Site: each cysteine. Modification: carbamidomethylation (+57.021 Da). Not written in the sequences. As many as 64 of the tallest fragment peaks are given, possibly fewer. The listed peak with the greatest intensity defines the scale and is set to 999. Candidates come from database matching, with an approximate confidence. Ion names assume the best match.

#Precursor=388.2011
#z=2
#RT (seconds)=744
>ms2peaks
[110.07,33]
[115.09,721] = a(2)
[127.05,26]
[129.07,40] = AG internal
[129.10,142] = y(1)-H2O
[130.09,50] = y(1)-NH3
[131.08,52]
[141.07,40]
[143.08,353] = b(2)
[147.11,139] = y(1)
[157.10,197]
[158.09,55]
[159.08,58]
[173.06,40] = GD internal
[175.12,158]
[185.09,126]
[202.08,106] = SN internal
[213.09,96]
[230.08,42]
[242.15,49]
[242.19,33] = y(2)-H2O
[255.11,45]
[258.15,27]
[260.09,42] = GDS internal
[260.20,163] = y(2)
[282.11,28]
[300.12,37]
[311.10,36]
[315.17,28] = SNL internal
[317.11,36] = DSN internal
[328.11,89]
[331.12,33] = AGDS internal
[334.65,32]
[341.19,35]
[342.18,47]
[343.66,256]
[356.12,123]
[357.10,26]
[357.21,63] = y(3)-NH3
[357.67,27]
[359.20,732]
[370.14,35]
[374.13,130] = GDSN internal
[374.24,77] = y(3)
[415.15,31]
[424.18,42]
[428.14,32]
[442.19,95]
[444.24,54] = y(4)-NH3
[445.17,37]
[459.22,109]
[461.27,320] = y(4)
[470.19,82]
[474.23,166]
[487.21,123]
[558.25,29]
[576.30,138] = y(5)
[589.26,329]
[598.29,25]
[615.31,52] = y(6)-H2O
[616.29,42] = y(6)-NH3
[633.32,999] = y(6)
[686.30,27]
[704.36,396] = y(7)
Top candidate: AAGDSNLK, 99%
Calculated mass: 774.3872 Da; Mass error: +0.6 ppm; Bonds covered: 7 of 7; Protein's organism: Homo sapiens; Observed mass: 774.388 Da

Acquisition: Organism(s): Homo sapiens. Experimental condition: clinical group: histologically normal; time: adult; material: urinary bladder; extract: SDS-PAGE gel protein fractionation; method: gel fractionation, LTQ Orbitrap Elite; fraction: 14. Digestion protease: trypsin. MS/MS fragmentation: HCD.